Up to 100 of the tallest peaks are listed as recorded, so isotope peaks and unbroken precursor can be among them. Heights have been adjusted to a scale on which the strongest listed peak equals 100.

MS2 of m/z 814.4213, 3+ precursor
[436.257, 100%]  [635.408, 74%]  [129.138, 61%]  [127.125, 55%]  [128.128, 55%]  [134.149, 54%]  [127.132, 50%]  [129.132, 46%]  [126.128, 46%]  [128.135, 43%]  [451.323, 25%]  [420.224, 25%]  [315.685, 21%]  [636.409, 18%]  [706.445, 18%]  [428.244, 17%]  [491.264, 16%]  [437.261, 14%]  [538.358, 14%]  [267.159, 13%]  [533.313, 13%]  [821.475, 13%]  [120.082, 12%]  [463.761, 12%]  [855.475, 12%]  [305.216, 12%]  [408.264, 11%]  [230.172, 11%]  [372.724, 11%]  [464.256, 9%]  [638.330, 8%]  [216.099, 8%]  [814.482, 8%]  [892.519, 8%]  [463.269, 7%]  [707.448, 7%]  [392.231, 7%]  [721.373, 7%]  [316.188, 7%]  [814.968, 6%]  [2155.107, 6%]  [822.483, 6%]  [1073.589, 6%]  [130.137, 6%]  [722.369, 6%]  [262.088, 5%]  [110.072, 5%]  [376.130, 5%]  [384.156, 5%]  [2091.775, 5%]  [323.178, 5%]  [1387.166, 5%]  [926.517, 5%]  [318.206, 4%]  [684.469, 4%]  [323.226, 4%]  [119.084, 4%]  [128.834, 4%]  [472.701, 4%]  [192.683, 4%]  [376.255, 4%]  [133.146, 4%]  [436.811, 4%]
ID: [TMTpro]-MPPPQAFTC[Carbamidomethyl]NTADAPSK[TMTpro] [confident]
Chemical formula: C94[13C]14H171N23[15N]4O32S2
Precursor mass error: +1.8 ppm
Cleavages seen: 11 of 16
Order taken from the database: P3-Q5, T8-T11
Assignments:
b1+: 436.257
y3+: 635.408
reporter ion: 129.138
reporter ion: 127.125
reporter ion: 128.128
reporter ion: 134.149
reporter ion: 127.132
reporter ion: 129.132
reporter ion: 126.128
reporter ion: 128.135
y1+: 451.323
internal PPPQ: 420.224
y3+ isotope: 636.409
y4+: 706.445
internal PPPQA: 491.264
b1+ isotope: 437.261
y2+: 538.358
b2+: 533.313
y5+: 821.475
immonium F: 120.082
b5+: 855.475
tag ion: 305.216
a1+: 408.264
internal PPPQAF: 638.330
internal NT: 216.099
y6+: 892.519
y4+ isotope: 707.448
y5+ isotope: 822.483
b7+: 1073.589
reporter ion: 130.137
internal TC[Carbamidomethyl]: 262.088
internal TC[Carbamidomethyl]N: 376.130
b6+: 926.517
y3++: 318.206
reporter ion: 133.146

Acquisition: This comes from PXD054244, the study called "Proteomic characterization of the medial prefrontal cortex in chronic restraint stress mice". Sampled organism(s): Mus musculus. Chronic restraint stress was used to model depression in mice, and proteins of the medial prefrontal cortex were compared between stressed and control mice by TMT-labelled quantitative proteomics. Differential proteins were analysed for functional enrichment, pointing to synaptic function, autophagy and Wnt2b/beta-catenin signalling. Experimental condition: material: medial prefrontal cortex. The peptides come from proteins digested with trypsin. The instrument used was Orbitrap Fusion Lumos.